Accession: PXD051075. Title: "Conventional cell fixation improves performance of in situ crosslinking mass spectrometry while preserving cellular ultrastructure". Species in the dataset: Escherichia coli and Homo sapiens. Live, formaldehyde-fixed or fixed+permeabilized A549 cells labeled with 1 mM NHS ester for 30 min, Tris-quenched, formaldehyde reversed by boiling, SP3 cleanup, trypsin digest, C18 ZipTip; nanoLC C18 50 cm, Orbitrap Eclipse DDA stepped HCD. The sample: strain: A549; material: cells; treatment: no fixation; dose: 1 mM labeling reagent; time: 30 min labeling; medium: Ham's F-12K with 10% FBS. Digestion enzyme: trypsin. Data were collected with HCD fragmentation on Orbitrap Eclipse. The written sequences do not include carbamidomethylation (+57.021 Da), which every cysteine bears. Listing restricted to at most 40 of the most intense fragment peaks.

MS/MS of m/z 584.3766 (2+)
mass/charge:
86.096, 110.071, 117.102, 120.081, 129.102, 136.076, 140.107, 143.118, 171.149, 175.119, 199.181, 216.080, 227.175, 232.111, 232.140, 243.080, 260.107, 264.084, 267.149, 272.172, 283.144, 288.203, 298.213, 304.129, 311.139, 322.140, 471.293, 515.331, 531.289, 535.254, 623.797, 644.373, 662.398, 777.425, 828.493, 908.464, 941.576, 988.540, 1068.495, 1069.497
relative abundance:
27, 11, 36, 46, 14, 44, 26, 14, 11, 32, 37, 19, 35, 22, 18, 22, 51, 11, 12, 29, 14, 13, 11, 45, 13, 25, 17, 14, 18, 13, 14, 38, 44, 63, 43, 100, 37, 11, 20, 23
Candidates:
1. LLIK(+56.03)LK(+56.03)DGR, good
Calculated mass: 1166.7387 Da
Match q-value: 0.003
Protein match: Apoptosis-inducing factor 1, mitochondrial (AIFM1, O95831)
Protein positions: 379-387
Organism: Homo sapiens
Order taken from the database: K6-D7
Fragment annotation: 828.49 y6 | 644.37 y5 | 941.58 y7 | 199.18 a2 | 227.18 b2 | 175.12 y1 | 86.10 imm L/I | 531.29 y4 | 232.14 y2 | 471.29 y7++